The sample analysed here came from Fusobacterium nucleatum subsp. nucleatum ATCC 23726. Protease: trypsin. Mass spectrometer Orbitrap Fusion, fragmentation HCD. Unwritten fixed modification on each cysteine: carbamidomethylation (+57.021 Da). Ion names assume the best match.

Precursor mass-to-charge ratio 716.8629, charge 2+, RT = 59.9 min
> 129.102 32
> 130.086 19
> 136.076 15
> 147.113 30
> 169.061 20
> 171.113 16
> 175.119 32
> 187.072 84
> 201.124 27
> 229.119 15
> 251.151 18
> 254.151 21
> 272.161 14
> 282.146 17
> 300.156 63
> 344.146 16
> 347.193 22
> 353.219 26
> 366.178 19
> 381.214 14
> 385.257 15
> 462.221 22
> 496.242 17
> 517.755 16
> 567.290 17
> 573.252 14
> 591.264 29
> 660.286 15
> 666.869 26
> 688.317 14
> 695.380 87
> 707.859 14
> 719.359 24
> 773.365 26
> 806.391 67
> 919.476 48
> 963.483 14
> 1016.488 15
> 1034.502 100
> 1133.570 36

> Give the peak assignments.
129.102 y1-H2O, 130.086 y1-NH3, 147.113 y1, 169.061 b2-H2O, 171.113 int. GL, 187.072 b2, 201.124 int. LS, 229.119 int. DL, 272.161 a3, 282.146 b3-H2O, 300.156 b3, 347.193 y3, 381.214 b4-H2O, 462.221 y4, 496.242 b5-H2O, 517.755 y9 2+, 567.290 y10 2+, 573.252 y5-H2O, 591.264 y5, 707.859 parent-H2O 2+, 719.359 y6, 806.391 y7, 919.476 y8, 1016.488 y9-H2O, 1034.502 y9, 1133.570 y10

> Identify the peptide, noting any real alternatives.
EGLVDLSKEDAEK (0.99)

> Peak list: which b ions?
b2 and b3.

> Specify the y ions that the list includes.
y1, y3, y4, y5, y6, y7, y8, y9 and y10.